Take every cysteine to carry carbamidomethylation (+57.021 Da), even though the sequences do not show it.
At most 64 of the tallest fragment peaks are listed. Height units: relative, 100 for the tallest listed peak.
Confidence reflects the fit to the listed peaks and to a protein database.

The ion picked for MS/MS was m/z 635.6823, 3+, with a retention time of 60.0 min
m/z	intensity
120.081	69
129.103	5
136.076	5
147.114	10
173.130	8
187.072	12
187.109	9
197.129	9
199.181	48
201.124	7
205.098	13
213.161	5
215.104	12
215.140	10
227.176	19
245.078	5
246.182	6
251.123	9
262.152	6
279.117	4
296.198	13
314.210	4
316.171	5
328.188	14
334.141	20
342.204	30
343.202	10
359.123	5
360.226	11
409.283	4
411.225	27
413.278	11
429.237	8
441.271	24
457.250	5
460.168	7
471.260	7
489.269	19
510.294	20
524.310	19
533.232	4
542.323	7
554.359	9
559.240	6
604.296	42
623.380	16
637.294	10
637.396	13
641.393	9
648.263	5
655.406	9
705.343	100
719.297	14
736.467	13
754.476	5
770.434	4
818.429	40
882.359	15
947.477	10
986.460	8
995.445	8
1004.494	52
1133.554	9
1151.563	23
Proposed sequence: LIDVITVFGELTDENVK
Assignment confidence: 99%
Other contenders: none close
PTMs: none | Formula: C86H141N19O29 | Mass error: +5.7 ppm | Matched intensity: 77% | Backbone bonds with an ion: 15 of 16 | Protein: Vacuolar protein sorting-associated protein VTA1 homolog (VTA1, Q9NP79) | Residues: 124-140 | Organism: Homo sapiens | Neutral mass: 1904.025 Da | Order not shown by the fragments: none
Peak labels:
147.11 y(1)
246.18 y(2)
360.23 y(3)
489.27 y(4)
604.30 y(5)
705.34 y(6)
818.43 y(7)
947.48 y(8)
1004.49 y(9)
1151.56 y(10)
227.18 b(2)
342.20 b(3)
441.27 b(4)
554.36 b(5)
655.41 b(6)
754.48 b(7)
129.10 y(1)-H2O
343.20 y(3)-NH3
471.26 y(4)-H2O
1133.55 y(10)-H2O
637.40 b(6)-H2O
736.47 b(7)-H2O
199.18 a(2)
314.21 a(3)
413.28 a(4)
173.13 TV-CO internal
187.07 GE internal
187.11 DV-CO internal
197.13 IT-H2O internal
201.12 TV internal
205.10 FG internal
213.16 VI internal
215.10 DV internal
215.14 IT internal
245.08 DE internal
328.19 IDV internal
334.14 FGE internal
359.12 DEN internal
429.24 DVIT internal
460.17 TDEN internal
120.08 immonium F

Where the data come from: The biological material was derived from Homo sapiens. Fragmentation by HCD.